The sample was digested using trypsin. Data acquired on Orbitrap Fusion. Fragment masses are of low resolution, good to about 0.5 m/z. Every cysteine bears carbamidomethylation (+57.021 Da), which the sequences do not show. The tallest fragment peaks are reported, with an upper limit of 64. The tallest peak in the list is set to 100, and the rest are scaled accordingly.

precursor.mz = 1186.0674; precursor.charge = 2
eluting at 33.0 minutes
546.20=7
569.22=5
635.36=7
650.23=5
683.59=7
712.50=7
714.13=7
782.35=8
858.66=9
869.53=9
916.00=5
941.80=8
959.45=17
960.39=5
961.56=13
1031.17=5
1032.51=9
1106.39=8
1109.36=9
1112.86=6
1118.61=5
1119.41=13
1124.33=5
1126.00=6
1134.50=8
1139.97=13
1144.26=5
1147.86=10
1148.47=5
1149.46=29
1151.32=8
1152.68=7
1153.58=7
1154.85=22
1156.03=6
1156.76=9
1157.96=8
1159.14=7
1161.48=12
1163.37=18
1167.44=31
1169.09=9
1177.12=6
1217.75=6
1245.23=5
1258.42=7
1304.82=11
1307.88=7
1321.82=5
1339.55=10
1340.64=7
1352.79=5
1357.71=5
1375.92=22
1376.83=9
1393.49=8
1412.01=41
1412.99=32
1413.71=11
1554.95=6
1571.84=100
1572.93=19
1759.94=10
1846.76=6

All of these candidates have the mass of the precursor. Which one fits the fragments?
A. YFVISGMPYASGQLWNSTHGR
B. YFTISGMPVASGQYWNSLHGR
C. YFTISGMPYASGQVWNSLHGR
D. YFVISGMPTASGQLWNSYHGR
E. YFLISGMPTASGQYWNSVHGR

The peptide is YFTISGMPVASGQYWNSLHGR (B).

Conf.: firm, 99%
Fragment matches:
y5: 569.22
y6: 683.59
b7-H2O: 782.35
y7: 869.53
y19++: 1031.17
y8: 1032.51
b11: 1154.85
b11 M+1: 1156.03
precursor-H2O++: 1177.12
y10: 1217.75
y11: 1304.82
b13-H2O: 1321.82
b13: 1339.55
b13 M+1: 1340.64
y12-H2O: 1357.71
y12: 1375.92
y12 M+1: 1376.83
y14-NH3: 1554.95
y14: 1571.84
y14 M+1: 1572.93
y16: 1759.94
y17: 1846.76